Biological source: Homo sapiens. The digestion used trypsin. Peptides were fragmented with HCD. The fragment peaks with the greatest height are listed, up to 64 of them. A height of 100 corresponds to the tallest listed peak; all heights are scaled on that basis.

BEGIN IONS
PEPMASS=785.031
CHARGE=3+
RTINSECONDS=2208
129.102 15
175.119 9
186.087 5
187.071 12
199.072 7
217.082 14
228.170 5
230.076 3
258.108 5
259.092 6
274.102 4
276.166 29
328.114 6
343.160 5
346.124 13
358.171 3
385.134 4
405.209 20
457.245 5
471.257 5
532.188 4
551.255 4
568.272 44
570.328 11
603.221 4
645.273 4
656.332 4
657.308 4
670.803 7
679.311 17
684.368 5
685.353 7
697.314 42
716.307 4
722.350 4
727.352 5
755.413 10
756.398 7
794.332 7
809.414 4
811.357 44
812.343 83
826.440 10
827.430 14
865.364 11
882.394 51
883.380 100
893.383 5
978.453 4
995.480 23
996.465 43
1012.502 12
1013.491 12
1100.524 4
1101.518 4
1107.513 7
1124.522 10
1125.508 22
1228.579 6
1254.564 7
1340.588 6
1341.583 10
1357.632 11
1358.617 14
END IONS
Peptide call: VKNDINAAGESEELAN[Deamidated]EYETR 80%; VKNDIN[Deamidated]AAGESEELANEYETR 20%
Source protein: Transient receptor potential cation channel subfamily M member 8 (TRPM8, Q7Z2W7) | Location: 604-624 | Precursor neutral mass: 2352.071 Da
Fragment ions, assuming the first: 175.119 (y1 +R) | 276.166 (y2 +T) | 405.209 (y3 +E) | 568.272 (y4 +Y) | 697.314 (y5 +E) | 812.343 (y6 +N[Deamidated]) | 883.380 (y7 +A) | 996.465 (y8 +L) | 1125.508 (y9 +E) | 1341.583 (y11 +SE) | 228.170 (b2 +VK) | 457.245 (b4 +ND) | 570.328 (b5 +I) | 684.368 (b6 +N) | 755.413 (b7 +A) | 826.440 (b8 +A) | 1012.502 (b10 +GE) | 1228.579 (b12 +SE) | 1357.632 (b13 +E) | 679.311 (b13^2+) | 794.332 (y6-H2O) | 865.364 (y7-H2O) | 978.453 (y8-H2O) | 809.414 (b8-NH3) | 995.480 (b10-NH3) | 1340.588 (b13-NH3) | 670.803 (b13-NH3^2+) | 727.352 (b14-NH3^2+) | 186.087 (int(NA)) | 187.071 (int(GE)) | 199.072 (int(ES-H2O)) | 217.082 (int(ES)) | 230.076 (int(ND)) | 258.108 (int(AGE)) | 259.092 (int(EE)) | 274.102 (int(GES)) | 328.114 (int(ESE-H2O)) | 343.160 (int(NDI)) | 346.124 (int(ESE)) | 358.171 (int(KND)) | 471.257 (int(KNDI))